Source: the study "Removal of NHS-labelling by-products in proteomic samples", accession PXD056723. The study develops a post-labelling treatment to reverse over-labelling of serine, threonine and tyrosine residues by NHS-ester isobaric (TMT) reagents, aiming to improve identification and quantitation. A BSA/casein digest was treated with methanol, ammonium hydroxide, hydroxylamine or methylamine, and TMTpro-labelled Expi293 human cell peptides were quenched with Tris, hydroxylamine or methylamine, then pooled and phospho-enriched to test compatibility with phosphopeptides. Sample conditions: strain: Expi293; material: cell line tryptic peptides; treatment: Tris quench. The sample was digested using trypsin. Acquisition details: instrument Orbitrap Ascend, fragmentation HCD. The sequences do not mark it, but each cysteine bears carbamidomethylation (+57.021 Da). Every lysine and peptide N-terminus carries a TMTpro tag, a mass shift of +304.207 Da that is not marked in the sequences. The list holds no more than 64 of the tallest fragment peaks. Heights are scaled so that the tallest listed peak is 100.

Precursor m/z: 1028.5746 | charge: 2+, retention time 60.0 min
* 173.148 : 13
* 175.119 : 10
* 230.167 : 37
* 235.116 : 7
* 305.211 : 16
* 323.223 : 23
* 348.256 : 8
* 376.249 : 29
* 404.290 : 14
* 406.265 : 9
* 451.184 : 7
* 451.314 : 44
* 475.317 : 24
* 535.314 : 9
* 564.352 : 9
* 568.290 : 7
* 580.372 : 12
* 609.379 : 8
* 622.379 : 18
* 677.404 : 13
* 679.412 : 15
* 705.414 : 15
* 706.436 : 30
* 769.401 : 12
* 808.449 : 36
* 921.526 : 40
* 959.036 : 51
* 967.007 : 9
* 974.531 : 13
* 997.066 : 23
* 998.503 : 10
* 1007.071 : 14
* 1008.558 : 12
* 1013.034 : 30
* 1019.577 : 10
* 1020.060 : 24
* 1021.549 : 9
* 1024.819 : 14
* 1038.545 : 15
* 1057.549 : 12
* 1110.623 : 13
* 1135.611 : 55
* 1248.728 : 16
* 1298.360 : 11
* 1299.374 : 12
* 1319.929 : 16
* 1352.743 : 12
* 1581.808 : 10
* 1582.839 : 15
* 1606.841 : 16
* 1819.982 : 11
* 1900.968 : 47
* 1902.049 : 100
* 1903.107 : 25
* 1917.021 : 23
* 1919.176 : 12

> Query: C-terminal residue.
Lysine (K)

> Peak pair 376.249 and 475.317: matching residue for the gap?
Measured gap 99.068 versus residue mass 99.068: a match to valine (V).

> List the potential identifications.
AVFGELPSGGGTVEK - 0.99

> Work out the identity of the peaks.
y1 (451.314) | y2 (580.372) | y9 (1135.611) | y10 (1248.728) | y13 (1581.808) | b1 (376.249) | b2 (475.317) | b3 (622.379) | b4 (679.412) | b5 (808.449) | b6 (921.526) | y8-NH3 (1021.549) | a1 (348.256) | p-H2O 2+ (1019.577) | p-NH3 2+ (1020.060) | intact tag (305.211)

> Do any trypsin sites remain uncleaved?
None were missed.